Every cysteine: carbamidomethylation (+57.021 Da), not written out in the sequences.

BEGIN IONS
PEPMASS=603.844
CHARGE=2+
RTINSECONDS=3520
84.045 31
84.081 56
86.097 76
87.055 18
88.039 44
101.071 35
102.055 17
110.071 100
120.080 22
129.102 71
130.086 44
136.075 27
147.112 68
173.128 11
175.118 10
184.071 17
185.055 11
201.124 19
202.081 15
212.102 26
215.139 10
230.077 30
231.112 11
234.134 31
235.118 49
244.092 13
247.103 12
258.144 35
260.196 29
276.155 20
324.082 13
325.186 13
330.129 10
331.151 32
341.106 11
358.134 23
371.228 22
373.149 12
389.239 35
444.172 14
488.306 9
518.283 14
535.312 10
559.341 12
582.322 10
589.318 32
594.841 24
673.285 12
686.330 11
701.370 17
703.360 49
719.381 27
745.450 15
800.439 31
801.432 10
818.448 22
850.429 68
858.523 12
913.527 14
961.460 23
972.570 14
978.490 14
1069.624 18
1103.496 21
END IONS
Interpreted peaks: y1 +K 147.112 | y2 +E 276.155 | y3 +L 389.239 | y4 +V 488.306 | y5 +A 559.341 | b6 719.381 | b7 +V 818.448 | y1-H2O 129.102 | y1-NH3 130.086 | y2-H2O 258.144 | y3-H2O 371.228 | b6-H2O 701.370 | b7-H2O 800.439 | b8-H2O 913.527 | a1 101.071 | p-H2O++ 594.841 | imm. E-H2O 84.045 | imm. K-NH3 84.081 | imm. L/I 86.097 | imm. E 102.055 | imm. Y 136.075
Match: QYVRTAVLEK
Match confidence: high, 99%
Molecular formula: C54H91N15O16
Monoisotopic mass: 1205.6768 Da
Share of listed intensity explained: 43%
Backbone bonds with an ion: 5 of 9
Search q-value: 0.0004
Protein match: SGNH hydrolase-type esterase domain-containing protein (MEDL_58487, A0A8S3UJF8)
Protein's organism: Mytilus edulis
Precursor neutral mass: 1205.673 Da
Residues the ladder does not order: Q1-T5

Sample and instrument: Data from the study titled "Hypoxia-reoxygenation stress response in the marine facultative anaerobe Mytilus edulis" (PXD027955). Sample from Mytilus edulis. The sample: material: digestive gland mitochondria; extract: phosphoprotein enrichment; treatment: normoxic control. The protein sample was treated with trypsin for digestion. Source instrument: Q Exactive.